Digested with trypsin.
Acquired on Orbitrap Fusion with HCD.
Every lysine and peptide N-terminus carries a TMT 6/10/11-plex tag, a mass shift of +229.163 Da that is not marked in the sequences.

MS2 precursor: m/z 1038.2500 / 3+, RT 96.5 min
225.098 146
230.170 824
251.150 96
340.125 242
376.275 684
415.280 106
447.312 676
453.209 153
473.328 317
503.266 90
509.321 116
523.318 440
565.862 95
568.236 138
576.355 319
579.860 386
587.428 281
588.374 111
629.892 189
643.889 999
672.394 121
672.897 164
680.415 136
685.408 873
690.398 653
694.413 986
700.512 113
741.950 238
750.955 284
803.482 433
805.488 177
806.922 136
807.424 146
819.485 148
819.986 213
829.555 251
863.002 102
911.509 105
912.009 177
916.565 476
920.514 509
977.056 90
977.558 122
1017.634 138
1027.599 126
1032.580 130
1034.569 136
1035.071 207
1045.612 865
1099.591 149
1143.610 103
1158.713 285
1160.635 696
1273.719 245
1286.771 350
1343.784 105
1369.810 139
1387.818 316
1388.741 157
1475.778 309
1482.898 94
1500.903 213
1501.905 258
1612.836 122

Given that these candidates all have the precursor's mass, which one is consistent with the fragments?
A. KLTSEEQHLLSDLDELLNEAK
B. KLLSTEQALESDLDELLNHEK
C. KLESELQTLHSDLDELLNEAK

C, KLESELQTLHSDLDELLNEAK.

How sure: 99%
Peak annotations: 225.10 int. HS | 230.17 intact tag | 251.15 int. LH | 340.13 int. HSD | 376.28 y1+ | 415.28 b3++ | 447.31 y2+ | 453.21 int. LHSD | 523.32 b5++ | 576.36 y3+ | 579.86 b6++ | 587.43 b1+ | 643.89 b7++ | 672.39 y4-H2O+ | 685.41 b8-H2O++ | 690.40 y4+ | 694.41 b8++ | 700.51 b2+ | 741.95 b9-H2O++ | 750.96 b9++ | 803.48 y5+ | 806.92 y12++ | 807.42 y12++ iso1 | 819.49 b10++ | 819.99 b10++ iso1 | 829.56 b3+ | 863.00 b11++ | 911.51 b12-H2O++ | 912.01 b12-NH3++ | 916.57 y6+ | 920.51 b12++ | 977.06 b13++ | 977.56 b13++ iso1 | 1032.58 parent-NH3+++ | 1034.57 b14++ | 1035.07 b14++ iso1 | 1143.61 y8-NH3+ | 1158.71 b6+ | 1160.64 y8+ | 1273.72 y9+ | 1286.77 b7+ | 1369.81 b8-H2O+ | 1387.82 b8+ | 1388.74 y10+ | 1475.78 y11+ | 1482.90 b9-H2O+ | 1500.90 b9+ | 1501.91 b9+ iso1 | 1612.84 y12+